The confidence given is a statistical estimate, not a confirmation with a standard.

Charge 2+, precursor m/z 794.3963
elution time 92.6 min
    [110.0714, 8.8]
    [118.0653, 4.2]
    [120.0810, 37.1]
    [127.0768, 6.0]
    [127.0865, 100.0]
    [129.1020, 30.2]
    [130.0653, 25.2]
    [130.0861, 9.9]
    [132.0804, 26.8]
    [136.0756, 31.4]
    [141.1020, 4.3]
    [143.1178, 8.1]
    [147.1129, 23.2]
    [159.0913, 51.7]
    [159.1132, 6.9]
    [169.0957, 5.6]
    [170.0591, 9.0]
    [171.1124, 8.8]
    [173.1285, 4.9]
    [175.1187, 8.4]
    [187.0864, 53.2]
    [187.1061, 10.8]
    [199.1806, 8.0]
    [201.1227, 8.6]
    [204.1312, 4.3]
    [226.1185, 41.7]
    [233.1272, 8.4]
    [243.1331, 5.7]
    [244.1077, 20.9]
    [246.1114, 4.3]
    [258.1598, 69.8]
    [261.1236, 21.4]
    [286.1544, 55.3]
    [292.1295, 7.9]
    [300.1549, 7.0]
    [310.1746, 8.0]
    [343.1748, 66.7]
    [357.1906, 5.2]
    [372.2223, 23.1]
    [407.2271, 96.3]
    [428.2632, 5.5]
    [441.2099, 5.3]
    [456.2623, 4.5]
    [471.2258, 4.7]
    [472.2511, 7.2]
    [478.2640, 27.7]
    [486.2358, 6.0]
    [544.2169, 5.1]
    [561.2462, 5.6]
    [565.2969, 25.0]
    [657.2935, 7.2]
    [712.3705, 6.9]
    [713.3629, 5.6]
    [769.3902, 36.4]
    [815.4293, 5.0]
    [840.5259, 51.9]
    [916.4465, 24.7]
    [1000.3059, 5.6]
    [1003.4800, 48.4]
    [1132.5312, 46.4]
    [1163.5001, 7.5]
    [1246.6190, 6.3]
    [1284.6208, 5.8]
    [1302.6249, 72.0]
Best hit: VWGLESFGFSAPYK, almost certain
Modifications: none; Monoisotopic mass: 1586.7769 Da; Error: +0.7 ppm; Bonds covered: 12 of 13
Peak annotations:
ion	m/z
y1 +K	147.1129
y2 +Y	310.1746
y3 +P	407.2271
y4 +A	478.2640
y5 +S	565.2969
y6 +F	712.3705
y7 +G	769.3902
y8 +F	916.4465
y9 +S	1003.4800
y10 +E	1132.5312
y12 +GL	1302.6249
b2 +VW	286.1544
b3 +G	343.1748
b4 +L	456.2623
y1-H2O	129.1020
y1-NH3	130.0861
y12-H2O	1284.6208
a2	258.1598
a4	428.2632
internal AP-CO	141.1020
internal GL-CO	143.1178
internal AP	169.0957
internal GL	171.1124
internal PY-CO	233.1272
internal LE	243.1331
internal WG	244.1077
internal PY	261.1236
internal SFG	292.1295
internal GLE	300.1549
internal WGL	357.1906
internal WGLE	486.2358
immonium F	120.0810
immonium Y	136.0756
immonium W	159.0913

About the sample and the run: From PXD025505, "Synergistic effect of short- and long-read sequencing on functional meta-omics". Conditions of this sample: organism: human gut metagenome; material: feces; clinical group: healthy; extract: protein fraction from sequential DNA/RNA/protein extraction, in-gel tryptic digest. Digestion: trypsin. Measurements were performed with Q Exactive HF as the instrument.